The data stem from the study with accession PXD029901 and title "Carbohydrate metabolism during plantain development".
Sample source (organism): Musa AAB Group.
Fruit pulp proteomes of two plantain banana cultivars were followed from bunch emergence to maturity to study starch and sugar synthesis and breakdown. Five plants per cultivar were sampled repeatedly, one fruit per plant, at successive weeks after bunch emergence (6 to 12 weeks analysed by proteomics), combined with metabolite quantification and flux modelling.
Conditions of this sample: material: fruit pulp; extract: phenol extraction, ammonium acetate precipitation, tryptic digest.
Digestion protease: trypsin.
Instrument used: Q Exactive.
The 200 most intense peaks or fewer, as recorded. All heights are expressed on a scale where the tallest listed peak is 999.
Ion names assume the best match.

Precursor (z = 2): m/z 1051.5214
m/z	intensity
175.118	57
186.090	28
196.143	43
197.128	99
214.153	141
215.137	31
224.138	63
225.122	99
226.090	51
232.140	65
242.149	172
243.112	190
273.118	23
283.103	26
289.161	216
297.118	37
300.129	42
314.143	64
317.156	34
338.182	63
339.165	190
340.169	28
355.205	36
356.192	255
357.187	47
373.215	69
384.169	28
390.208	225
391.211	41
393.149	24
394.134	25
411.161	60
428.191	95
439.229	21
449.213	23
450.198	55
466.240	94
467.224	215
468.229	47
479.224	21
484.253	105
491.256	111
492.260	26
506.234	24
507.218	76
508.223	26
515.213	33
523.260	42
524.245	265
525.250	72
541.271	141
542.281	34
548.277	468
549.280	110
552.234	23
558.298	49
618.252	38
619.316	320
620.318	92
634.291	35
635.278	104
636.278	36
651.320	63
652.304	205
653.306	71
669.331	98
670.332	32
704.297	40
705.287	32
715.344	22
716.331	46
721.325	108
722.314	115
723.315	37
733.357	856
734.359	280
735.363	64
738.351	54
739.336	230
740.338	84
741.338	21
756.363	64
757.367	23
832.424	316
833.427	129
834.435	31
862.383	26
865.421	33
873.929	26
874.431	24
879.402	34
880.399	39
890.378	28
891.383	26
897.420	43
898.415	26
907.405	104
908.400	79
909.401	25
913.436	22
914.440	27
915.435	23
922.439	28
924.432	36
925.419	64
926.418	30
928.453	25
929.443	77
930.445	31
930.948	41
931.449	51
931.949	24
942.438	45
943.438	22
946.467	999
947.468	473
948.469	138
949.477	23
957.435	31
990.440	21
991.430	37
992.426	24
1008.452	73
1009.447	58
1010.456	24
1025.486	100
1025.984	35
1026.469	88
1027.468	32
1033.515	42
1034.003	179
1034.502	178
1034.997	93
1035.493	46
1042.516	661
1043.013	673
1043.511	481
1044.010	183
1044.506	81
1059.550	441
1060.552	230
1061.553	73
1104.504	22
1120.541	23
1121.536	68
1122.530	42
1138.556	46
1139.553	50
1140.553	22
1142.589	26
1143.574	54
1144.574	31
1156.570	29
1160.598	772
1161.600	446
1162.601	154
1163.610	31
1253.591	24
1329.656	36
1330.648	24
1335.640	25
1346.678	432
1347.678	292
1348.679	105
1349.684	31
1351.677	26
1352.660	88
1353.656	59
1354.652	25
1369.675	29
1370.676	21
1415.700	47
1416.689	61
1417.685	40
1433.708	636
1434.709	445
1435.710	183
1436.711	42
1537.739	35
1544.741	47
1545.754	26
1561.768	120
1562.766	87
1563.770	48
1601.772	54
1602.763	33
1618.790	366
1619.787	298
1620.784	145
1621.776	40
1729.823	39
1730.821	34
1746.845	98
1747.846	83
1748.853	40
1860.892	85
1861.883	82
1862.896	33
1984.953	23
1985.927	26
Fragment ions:
175.118	y1
197.128	internal-TI-H2O
214.153	a2
215.137	internal-TI
224.138	b2-H2O
225.122	b2-NH3
232.140	y2
242.149	b2
273.118	internal-GQS
289.161	y3
300.129	internal-NQG
314.143	internal-QGQ
338.182	b3-H2O
339.165	b3-NH3
340.169	b3-NH3 isotope
356.192	b3
390.208	y4
391.211	y4 isotope
428.191	internal-NQGQ
466.240	b4-H2O
467.224	b4-NH3
468.229	b4-NH3 isotope
484.253	b4
491.256	y5
492.260	y5 isotope
523.260	b5-H2O
524.245	b5-NH3
525.250	b5-NH3 isotope
541.271	b5
548.277	y6
549.280	y6 isotope
619.316	y7
620.318	y7 isotope
651.320	b6-H2O
652.304	b6-NH3
653.306	b6-NH3 isotope
669.331	b6
670.332	b6 isotope
715.344	y8-H2O
716.331	y8-NH3
733.357	y8
734.359	y8 isotope
735.363	y8 2nd isotope
738.351	b7-H2O
739.336	b7-NH3
740.338	b7-NH3 isotope
741.338	b7-NH3 2nd isotope
756.363	b7
757.367	b7 isotope
832.424	y9
833.427	y9 isotope
834.435	y9 2nd isotope
865.421	y17-NH3++
873.929	y17++
874.431	y17++ isotope
914.440	a8
915.435	a8 isotope
922.439	y18-NH3++
924.432	b8-H2O
925.419	b8-NH3
926.418	b8-NH3 isotope
928.453	y10-H2O
929.443	y10-NH3
930.445	y10-NH3 isotope
930.948	y18++
931.449	y18++ isotope
931.949	y18++ 2nd isotope
942.438	b8
943.438	b8 isotope
946.467	y10
947.468	y10 isotope
948.469	y10 2nd isotope
949.477	y10 3rd isotope
1025.486	b9-H2O
1026.469	b9-NH3
1027.468	b9-NH3 isotope
1042.516	parent-H2O++
1043.013	parent-H2O++ isotope
1043.511	parent-H2O++ 2nd isotope
1044.010	parent-H2O++ 3rd isotope
1059.550	y11
1060.552	y11 isotope
1061.553	y11 2nd isotope
1138.556	b10-H2O
1139.553	b10-NH3
1140.553	b10-NH3 isotope
1142.589	y12-H2O
1143.574	y12-NH3
1144.574	y12-NH3 isotope
1156.570	b10
1160.598	y12
1161.600	y12 isotope
1162.601	y12 2nd isotope
1163.610	y12 3rd isotope
1253.591	b11-NH3
1329.656	y13-NH3
1330.648	y13-NH3 isotope
1346.678	y13
1347.678	y13 isotope
1348.679	y13 2nd isotope
1349.684	y13 3rd isotope
1351.677	b12-H2O
1352.660	b12-NH3
1353.656	b12-NH3 isotope
1354.652	b12-NH3 2nd isotope
1369.675	b12
1370.676	b12 isotope
1415.700	y14-H2O
1416.689	y14-NH3
1417.685	y14-NH3 isotope
1433.708	y14
1434.709	y14 isotope
1435.710	y14 2nd isotope
1436.711	y14 3rd isotope
1537.739	b14-NH3
1544.741	y15-NH3
1545.754	y15-NH3 isotope
1561.768	y15
1562.766	y15 isotope
1563.770	y15 2nd isotope
1601.772	y16-NH3
1602.763	y16-NH3 isotope
1618.790	y16
1619.787	y16 isotope
1620.784	y16 2nd isotope
1621.776	y16 3rd isotope
1729.823	y17-NH3
1730.821	y17-NH3 isotope
1746.845	y17
1747.846	y17 isotope
1748.853	y17 2nd isotope
1860.892	y18
1861.883	y18 isotope
1862.896	y18 2nd isotope
What it could be: {"QLNQGQSWTINVNAGTTGGR": "99%"}
Modified residues: none | Molecular formula: C87H140N30O31 | Theoretical neutral mass: 2101.0301 Da | Intensity explained: 85% | Bond coverage: 18 of 19 | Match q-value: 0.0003 | Source protein: (wild Malaysian banana) hypothetical protein (GSMUA_179380.1, A0A804JN51) | Protein positions: 50-69 | Neutral mass: 2101.028 Da